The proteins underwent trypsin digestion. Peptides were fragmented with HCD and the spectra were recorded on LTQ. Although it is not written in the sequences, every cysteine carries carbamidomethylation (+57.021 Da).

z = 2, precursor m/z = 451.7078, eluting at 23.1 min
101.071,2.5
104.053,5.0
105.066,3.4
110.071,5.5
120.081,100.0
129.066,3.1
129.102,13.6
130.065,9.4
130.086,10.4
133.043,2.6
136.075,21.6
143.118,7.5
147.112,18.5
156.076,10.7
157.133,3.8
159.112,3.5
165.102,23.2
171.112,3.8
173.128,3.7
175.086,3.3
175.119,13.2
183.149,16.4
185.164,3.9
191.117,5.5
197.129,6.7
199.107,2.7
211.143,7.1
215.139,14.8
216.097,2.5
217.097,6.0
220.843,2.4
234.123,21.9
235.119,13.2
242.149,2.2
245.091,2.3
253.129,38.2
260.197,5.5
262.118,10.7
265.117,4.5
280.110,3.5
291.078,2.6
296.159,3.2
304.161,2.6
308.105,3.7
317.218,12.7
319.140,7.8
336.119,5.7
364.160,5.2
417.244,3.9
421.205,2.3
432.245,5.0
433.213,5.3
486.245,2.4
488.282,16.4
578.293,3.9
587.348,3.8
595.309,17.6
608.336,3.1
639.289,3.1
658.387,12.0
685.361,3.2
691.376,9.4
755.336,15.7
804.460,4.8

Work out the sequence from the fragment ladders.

Precursor m/z 451.7078, charge 2+, neutral mass 901.401 Da.

y series, read from the C-terminus, starting from water plus a proton (19.018):
y1 147.112: +128.094 = K
y2 260.197: +113.085 = L/I
y3 317.218: +57.021 = G
y4 432.245: +115.027 = D
y5 595.309: +163.064 = Y
y6 755.336: +160.027 = C(+57.02)
MH+ minus the last y ion: 147.07 = F

This spectrum was matched to FCYDGLK, which has a computed mass of 901.400 Da. These steps cannot tell L from I.

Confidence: near certain, 99%
Fragment annotation:
* 120.081 = imm. F
* 129.102 = y1-H2O
* 130.086 = y1-NH3
* 133.043 = imm. C(cam)
* 136.075 = imm. Y
* 147.112 = y1
* 260.197 = y2
* 280.110 = a2
* 308.105 = b2
* 317.218 = y3
* 336.119 = int. YDG
* 432.245 = y4
* 595.309 = y5
* 755.336 = y6